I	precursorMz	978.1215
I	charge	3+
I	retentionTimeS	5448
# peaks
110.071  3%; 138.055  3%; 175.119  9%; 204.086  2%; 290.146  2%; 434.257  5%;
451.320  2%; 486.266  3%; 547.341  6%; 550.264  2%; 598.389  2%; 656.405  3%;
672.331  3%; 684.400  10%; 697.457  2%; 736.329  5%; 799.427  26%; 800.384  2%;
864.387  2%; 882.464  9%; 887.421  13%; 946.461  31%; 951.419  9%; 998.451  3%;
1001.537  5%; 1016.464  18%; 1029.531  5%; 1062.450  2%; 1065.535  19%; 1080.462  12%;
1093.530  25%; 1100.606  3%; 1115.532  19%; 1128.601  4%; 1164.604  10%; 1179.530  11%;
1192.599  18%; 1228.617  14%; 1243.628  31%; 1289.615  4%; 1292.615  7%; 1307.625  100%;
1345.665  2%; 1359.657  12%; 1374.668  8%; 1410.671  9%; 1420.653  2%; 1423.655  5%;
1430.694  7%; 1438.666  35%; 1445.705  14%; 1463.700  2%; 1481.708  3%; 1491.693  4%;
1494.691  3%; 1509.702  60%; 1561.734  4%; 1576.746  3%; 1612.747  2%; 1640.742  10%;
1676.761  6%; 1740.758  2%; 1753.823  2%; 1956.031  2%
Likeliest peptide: [TMTpro]-ELHDM[Oxidation]FVDMAMLVESQGEM[Oxidation]IDR 0.99
Chemical formula: C117[13C]7H199N29[15N]2O42S4; Share of listed intensity explained: 96%; From protein: Syntaxin-1B (Stx1b, P61265); Residues: 210-231; Protein's organism: Rattus norvegicus; Order not fixed by the main ion series: G17-E18, M19-I20
Interpreted peaks:
ion	m/z
y(1)	175.119
y(2)	290.146
y(4)	550.264
y(6)	736.329
y(7)	864.387
y(8)	951.419
y(9)	1080.462
y(10)	1179.530
y(11)	1292.615
y(12)	1423.655
y(13)	1494.691
y(15)	1740.758
b(1)	434.257
b(2)	547.341
b(3)	684.400
b(4)	799.427
b(5)	946.461
b(6)	1093.530
b(7)	1192.599
b(8)	1307.625
b(9)	1438.666
b(10)	1509.702
b(11)	1640.742
b(12)	1753.823
y(4)-CH4SO	486.266
y(6)-CH4SO	672.331
y(7)-CH4SO	800.384
y(8)-CH4SO	887.421
y(9)-CH4SO	1016.464
y(9)-H2O	1062.450
y(10)-CH4SO	1115.532
y(11)-CH4SO	1228.617
y(12)-CH4SO	1359.657
y(13)-CH4SO	1430.694
y(14)-CH4SO	1561.734
y(15)-CH4SO	1676.761
b(5)-CH4SO	882.464
b(6)-CH4SO	1029.531
b(7)-CH4SO	1128.601
b(8)-CH4SO	1243.628
b(8)-H2O	1289.615
b(9)-CH4SO	1374.668
b(9)-H2O	1420.653
b(10)-CH4SO	1445.705
b(10)-H2O	1491.693
b(11)-CH4SO	1576.746
a(3)	656.405
a(6)	1065.535
a(7)	1164.604
a(9)	1410.671
a(10)	1481.708
a(11)	1612.747
imm(H)	110.071

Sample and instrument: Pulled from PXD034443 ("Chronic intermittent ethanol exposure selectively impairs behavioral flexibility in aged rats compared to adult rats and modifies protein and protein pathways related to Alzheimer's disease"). The biological source of the sample is Rattus norvegicus. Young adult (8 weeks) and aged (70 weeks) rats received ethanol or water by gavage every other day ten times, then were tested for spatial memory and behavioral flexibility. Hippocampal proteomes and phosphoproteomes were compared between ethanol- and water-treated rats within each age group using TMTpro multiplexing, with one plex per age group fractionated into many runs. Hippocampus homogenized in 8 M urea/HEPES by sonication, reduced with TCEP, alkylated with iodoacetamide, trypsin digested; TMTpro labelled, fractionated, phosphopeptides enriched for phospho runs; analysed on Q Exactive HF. Recorded for this sample: material: hippocampus; time: young adult (8 weeks old at start); tmt mix: ethanol gavage and water gavage rats; fraction: 16. Protease for the digest: trypsin. Instrument | Q Exactive HF.